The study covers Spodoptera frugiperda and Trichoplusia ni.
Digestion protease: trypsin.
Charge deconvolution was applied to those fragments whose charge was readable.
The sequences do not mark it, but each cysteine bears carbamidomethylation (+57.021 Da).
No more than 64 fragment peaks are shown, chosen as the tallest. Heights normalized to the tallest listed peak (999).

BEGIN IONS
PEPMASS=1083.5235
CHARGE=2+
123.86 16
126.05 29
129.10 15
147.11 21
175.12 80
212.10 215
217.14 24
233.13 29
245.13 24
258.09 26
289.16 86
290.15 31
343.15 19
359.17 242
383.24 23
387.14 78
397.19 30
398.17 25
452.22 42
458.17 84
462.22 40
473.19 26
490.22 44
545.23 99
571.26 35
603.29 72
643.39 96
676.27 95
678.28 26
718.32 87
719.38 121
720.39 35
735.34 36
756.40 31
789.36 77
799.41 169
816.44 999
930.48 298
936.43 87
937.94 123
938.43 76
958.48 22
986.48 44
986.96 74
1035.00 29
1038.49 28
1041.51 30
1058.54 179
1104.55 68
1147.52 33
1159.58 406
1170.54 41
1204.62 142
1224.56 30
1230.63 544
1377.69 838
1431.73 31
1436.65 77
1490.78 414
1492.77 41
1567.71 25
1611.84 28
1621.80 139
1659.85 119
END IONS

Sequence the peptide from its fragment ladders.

Precursor m/z = 1083.5235, charge = 2+, neutral mass = 2165.032 Da.

The y ions, taken from the C-terminus, build up from water plus a proton (19.018):
y1 175.12: +156.10 = R
y 289.16: +114.04 = tentatively N, or G + G
y 452.22: +163.06 = Y
y 719.38: +267.16 = an unresolved gap
y 816.44: +97.06 = P
y 930.48: +114.04 = N
y 1058.54: +128.06 = Q
y 1159.58: +101.04 = T
y 1230.63: +71.05 = A
y 1377.69: +147.06 = F
y 1490.78: +113.09 = L/I
y 1621.80: +131.02 = M
Last y -> MH+ (whole peptide): 544.24 = an unresolved gap

Stepping through the b ions from the N-terminus, beginning from a proton (1.007):
b 398.17: +397.16 = an unresolved gap
b 545.23: +147.06 = F
b 676.27: +131.04 = M
b 789.36: +113.09 = L/I
b 936.43: +147.07 = F

That gives <gap 397.16>FMLFATQNP<gap 267.16>Y<gap 114.04>R; these steps do not settle the rest. Read L as L or I.

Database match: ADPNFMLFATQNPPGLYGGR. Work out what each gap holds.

397.16: ADPN, 397.160 by calculation
267.16: PGL, 267.158 by calculation
114.04: GG, 114.043 by calculation
Calculated mass 2165.036 Da; observed 2165.032 Da.

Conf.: high
Ion assignments: y8 = 816.44; y13 = 1377.69; y12 = 1230.63; y14 = 1490.78; y11 = 1159.58; y9 = 930.48; int. PNF = 359.17; int. PN = 212.10; y10 = 1058.54; y8-NH3 = 799.41; y15 = 1621.80; y7 = 719.38; b5 = 545.23; b6 = 676.27; b8 = 936.43; y3 = 289.16; y1 = 175.12; b7 = 789.36; int. PNFML = 603.29; y4 = 452.22; y10-NH3 = 1041.51; b4 = 398.17; int. ML = 245.13; int. ML-CO = 217.14